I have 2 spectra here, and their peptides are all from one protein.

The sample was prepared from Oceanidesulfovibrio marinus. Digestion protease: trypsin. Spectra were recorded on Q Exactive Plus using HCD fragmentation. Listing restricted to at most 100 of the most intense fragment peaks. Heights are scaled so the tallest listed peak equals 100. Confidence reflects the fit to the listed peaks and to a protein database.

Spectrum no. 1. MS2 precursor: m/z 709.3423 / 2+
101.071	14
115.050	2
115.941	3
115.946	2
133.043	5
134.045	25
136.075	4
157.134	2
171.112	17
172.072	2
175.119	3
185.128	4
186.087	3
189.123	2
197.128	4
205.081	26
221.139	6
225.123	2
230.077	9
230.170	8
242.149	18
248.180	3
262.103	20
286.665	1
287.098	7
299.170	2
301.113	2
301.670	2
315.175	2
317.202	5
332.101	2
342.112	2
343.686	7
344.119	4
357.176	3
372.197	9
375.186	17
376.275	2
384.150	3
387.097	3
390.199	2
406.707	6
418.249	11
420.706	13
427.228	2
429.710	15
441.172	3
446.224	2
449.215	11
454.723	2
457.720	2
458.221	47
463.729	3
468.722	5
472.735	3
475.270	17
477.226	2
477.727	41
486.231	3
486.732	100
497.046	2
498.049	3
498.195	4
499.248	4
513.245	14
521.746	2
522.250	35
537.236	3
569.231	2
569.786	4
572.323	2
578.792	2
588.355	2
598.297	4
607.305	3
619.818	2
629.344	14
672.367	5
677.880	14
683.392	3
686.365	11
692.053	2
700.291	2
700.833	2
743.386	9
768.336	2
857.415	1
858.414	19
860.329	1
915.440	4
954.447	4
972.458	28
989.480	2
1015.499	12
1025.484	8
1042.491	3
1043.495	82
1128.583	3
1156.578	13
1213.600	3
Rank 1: [TMT6plex]-STGPGGGDGGALGAD
How sure: 99%
Other candidates: -
What each peak is: 134.045 is y1+; 205.081 is y2+; 262.103 is y3+; 375.186 is y4+; 446.224 is y5+; 317.202 is b1+; 418.249 is b2+; 475.270 is b3+; 572.323 is b4+; 629.344 is b5+; 686.365 is b6+; 743.386 is b7+; 858.414 is b8+; 915.440 is b9+; 972.458 is b10+; 1043.495 is b11+; 1156.578 is b12+; 1213.600 is b13+; 357.176 is y4-H2O+; 954.447 is b10-H2O+; 1025.484 is b11-H2O+; 1015.499 is a11+; 1128.583 is a12+; 700.833 is p-NH3++; 172.072 is internal GGG; 186.087 is internal GGA; 230.077 is internal GGD; 242.149 is internal GAL; 287.098 is internal GGGD; 299.170 is internal GGAL; 301.113 is internal DGGA; 384.150 is internal PGGGD; 441.172 is internal PGGGDG; 230.170 is tag ion

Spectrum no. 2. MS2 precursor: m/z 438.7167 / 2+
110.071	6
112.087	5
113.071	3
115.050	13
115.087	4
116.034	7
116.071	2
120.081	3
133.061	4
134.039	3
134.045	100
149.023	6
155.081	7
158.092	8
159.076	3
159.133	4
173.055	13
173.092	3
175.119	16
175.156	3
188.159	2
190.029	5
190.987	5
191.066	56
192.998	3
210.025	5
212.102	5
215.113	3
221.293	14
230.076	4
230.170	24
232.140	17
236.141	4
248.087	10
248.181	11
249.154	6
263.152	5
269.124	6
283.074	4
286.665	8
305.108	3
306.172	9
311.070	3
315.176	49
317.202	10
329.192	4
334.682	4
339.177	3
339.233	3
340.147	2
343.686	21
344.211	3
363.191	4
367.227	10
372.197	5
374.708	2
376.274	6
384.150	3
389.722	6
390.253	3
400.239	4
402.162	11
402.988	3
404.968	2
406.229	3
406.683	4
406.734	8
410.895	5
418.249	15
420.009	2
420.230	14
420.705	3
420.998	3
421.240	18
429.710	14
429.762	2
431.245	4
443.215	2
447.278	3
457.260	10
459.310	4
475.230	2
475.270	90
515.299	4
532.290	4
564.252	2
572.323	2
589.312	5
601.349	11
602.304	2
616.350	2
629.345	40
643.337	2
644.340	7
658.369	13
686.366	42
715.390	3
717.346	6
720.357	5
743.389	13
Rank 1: [TMT6plex]-STGPGGGD
How sure: 99%
Other candidates: -
What each peak is: 134.045 is y1+; 191.066 is y2+; 248.087 is y3+; 305.108 is y4+; 402.162 is y5+; 317.202 is b1+; 418.249 is b2+; 475.270 is b3+; 572.323 is b4+; 629.345 is b5+; 686.366 is b6+; 743.389 is b7+; 116.034 is y1-H2O+; 173.055 is y2-H2O+; 230.076 is y3-H2O+; 384.150 is y5-H2O+; 400.239 is b2-H2O+; 457.260 is b3-H2O+; 390.253 is a2+; 447.278 is a3+; 601.349 is a5+; 658.369 is a6+; 715.390 is a7+; 429.710 is p-H2O++; 115.050 is internal GG; 155.081 is internal GP; 159.076 is internal TG; 212.102 is internal GPG; 269.124 is internal GPGG; 230.170 is tag ion

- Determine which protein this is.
  Outer membrane homotrimeric porin (DQK91_00960, A0A6P1ZL49).

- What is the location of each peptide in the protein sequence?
  STGPGGGD (91-98), STGPGGGDGGALGAD (91-105).

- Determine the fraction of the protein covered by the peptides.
  15 of 534 amino acid residues (3%).